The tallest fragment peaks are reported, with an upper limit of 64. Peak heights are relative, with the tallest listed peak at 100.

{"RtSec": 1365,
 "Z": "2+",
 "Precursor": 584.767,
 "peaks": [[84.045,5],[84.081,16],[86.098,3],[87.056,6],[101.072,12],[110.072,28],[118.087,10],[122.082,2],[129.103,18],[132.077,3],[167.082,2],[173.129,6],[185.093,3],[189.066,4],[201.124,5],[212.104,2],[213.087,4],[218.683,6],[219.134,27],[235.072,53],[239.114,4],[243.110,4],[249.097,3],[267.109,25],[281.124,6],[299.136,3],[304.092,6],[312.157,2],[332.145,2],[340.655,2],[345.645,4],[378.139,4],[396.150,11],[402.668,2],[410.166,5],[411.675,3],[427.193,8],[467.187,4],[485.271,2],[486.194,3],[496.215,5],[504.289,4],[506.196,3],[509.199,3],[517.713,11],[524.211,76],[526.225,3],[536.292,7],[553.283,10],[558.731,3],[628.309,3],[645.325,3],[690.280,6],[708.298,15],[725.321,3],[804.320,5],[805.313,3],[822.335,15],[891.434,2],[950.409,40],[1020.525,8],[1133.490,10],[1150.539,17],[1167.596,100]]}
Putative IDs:
#1 HEEQPSNQTV, 0.99
Calculated mass: 1167.5156 Da
Share of listed intensity explained: 54%
From protein: Mitogen-activated protein kinase kinase kinase 5 (MAP3K5, Q99683)
Taxon: Homo sapiens
Order taken from the database: H1-E2, P5-S6
Assigned peaks:
m/z 84.045: immonium E-H2O
m/z 87.056: immonium N
m/z 101.072: immonium Q
m/z 110.072: immonium H
m/z 118.087: y1
m/z 167.082: internal PS-H2O
m/z 185.093: internal PS
m/z 201.124: y2-H2O
m/z 219.134: y2
m/z 239.114: a2
m/z 243.110: internal NQ
m/z 249.097: b2-H2O
m/z 267.109: b2
m/z 281.124: internal PSN-H2O
m/z 299.136: internal PSN
m/z 345.645: b6-H2O++
m/z 378.139: b3-H2O
m/z 396.150: b3
m/z 402.668: b7-H2O++
m/z 411.675: b7++
m/z 427.193: internal QPSN
m/z 467.187: b8-NH3++
m/z 496.215: a4
m/z 506.196: b4-H2O
m/z 517.713: b9-NH3++
m/z 524.211: b4
m/z 526.225: b9++
m/z 645.325: y6
m/z 690.280: b6-H2O
m/z 708.298: b6
m/z 804.320: b7-H2O
m/z 805.313: b7-NH3
m/z 822.335: b7
m/z 950.409: b8

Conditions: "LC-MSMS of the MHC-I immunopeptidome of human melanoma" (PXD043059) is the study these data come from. Sample source (organism): Homo sapiens. Conditions of this sample: extract: MHC class I immunoprecipitated peptides. Was there a digestion step? No, the peptides were measured without protease treatment. The instrument in this experiment was orbitrap.